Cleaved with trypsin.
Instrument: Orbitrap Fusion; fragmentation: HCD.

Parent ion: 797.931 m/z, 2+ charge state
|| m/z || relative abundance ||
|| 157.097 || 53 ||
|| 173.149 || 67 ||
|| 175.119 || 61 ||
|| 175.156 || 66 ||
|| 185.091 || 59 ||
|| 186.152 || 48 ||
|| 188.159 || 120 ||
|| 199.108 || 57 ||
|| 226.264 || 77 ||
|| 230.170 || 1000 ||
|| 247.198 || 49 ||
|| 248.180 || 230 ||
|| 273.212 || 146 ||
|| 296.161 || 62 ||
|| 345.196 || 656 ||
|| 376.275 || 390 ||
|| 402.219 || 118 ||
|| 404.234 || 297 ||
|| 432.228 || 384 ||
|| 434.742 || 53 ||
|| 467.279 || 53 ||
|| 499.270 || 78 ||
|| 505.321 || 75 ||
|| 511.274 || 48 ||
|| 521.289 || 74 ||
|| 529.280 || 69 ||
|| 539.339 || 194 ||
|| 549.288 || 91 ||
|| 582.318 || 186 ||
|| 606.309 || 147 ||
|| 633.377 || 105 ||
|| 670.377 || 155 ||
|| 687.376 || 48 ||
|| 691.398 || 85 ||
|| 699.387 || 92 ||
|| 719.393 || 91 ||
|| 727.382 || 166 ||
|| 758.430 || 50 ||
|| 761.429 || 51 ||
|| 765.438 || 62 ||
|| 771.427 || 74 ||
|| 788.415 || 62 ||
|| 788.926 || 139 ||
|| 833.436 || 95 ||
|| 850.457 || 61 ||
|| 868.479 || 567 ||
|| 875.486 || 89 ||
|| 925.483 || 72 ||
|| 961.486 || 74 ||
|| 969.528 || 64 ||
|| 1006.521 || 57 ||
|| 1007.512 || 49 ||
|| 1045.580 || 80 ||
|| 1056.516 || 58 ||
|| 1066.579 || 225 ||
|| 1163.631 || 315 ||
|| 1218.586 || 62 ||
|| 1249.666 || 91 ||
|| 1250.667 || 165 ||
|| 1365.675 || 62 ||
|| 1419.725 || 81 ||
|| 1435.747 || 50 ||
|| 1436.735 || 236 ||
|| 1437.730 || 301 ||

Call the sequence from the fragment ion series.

With a charge of 2+, the precursor at m/z 797.931 amounts to 1593.847 Da as a neutral molecule.

Here is the y series, read from the C-terminus and starting from water plus a proton (19.018):
y1 376.275: +357.257 = K(+229.16)
y2 539.339: +163.064 = Y
y3 670.377: +131.038 = M
y4 771.427: +101.050 = T
y5 868.479: +97.052 = P
y6 969.528: +101.049 = T
y7 1066.579: +97.051 = P
y8 1163.631: +97.052 = P
y9 1250.667: +87.036 = S
From the final y ion to the whole peptide (MH+): 344.19 = D with the terminal +229.16

b series, N-terminal end first, starting from the mass of a proton (1.007):
b1 345.196: +344.189 = D with the terminal +229.16
b2 432.228: +87.032 = S
b3 529.280: +97.052 = P
b5 727.382: +198.102 = a gap that could be P + T
b7 925.483: +198.101 = a gap that could be P + T
b8 1056.516: +131.033 = M
Last b -> MH+ - H2O (whole peptide): 520.33 = a gap that could be K(+229.16) + Y

The peptide comes out as [TMT6plex]-DSPPTPTMYK[TMT6plex], calculated mass 1593.848 Da.

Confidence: very strong
Assignments:
  376.28 y1
  539.34 y2
  670.38 y3
  771.43 y4
  868.48 y5
  434.74 y5^2
  969.53 y6
  1066.58 y7
  1163.63 y8
  582.32 y8^2
  1250.67 y9
  345.20 b1
  432.23 b2
  529.28 b3
  727.38 b5
  925.48 b7
  1056.52 b8
  511.27 b3-18
  404.23 a2
  699.39 a5
  788.93 prec-18^2
  157.10 internal SP-28
  185.09 internal SP
  199.11 internal PT
  296.16 internal PPT
  230.17 intact tag